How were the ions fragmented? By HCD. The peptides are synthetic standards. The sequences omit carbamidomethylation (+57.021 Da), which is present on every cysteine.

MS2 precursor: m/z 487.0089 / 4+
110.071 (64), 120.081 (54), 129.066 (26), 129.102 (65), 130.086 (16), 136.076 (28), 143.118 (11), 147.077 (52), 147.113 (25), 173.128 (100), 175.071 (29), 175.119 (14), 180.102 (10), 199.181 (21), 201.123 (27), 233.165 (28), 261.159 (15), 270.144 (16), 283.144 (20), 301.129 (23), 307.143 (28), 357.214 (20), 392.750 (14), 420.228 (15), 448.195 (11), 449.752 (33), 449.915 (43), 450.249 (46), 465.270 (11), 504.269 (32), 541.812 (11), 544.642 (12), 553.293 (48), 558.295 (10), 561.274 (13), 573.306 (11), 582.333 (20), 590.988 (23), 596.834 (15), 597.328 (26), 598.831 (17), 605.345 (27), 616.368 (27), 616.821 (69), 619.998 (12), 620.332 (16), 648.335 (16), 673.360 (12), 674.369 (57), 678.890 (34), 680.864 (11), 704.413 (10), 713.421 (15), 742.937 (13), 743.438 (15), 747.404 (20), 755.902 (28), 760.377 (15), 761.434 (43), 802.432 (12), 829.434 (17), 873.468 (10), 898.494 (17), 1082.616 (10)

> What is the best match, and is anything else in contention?
SSLFYHQAIHGVGKLCK (prob. 99%)

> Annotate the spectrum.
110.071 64 Imm-H
120.081 54 Imm-F
129.066 26 unassigned
129.102 65 y1-H2O
130.086 16 y1-NH3
136.076 28 Imm-Y
143.118 11 unassigned
147.077 52 a2
147.113 25 y1
173.128 100 int SL-CO
175.071 29 b2
175.119 14 unassigned
180.102 10 unassigned
199.181 21 unassigned
201.123 27 int SL
233.165 28 int LF-CO
261.159 15 int LF
270.144 16 b3-H2O
283.144 20 unassigned
301.129 23 int YH
307.143 28 y2
357.214 20 unassigned
392.750 14 unassigned
420.228 15 y3
448.195 11 int FYH
449.752 33 y8^2+
449.915 43 y12^3+
450.249 46 int HQAI
465.270 11 unassigned
504.269 32 y13^3+
541.812 11 y10^2+
544.642 12 unassigned
553.293 48 y14^3+
558.295 10 unassigned
561.274 13 unassigned
573.306 11 unassigned
582.333 20 unassigned
590.988 23 y15^3+
596.834 15 unassigned
597.328 26 y11-NH3^2+
598.831 17 unassigned
605.345 27 y5
616.368 27 unassigned
616.821 69 unassigned
619.998 12 y16^3+
620.332 16 y16^3+ 13C
648.335 16 unassigned
673.360 12 unassigned
674.369 57 y12^2+
678.890 34 unassigned
680.864 11 unassigned
704.413 10 y6
713.421 15 unassigned
742.937 13 unassigned
743.438 15 unassigned
747.404 20 unassigned
755.902 28 y13^2+
760.377 15 unassigned
761.434 43 y7
802.432 12 unassigned
829.434 17 y14^2+
873.468 10 unassigned
898.494 17 y8
1082.616 10 y10

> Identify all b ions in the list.
b2.

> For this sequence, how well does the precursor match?
Calculation gives m/z 487.0083, hence an error of +1.3 ppm.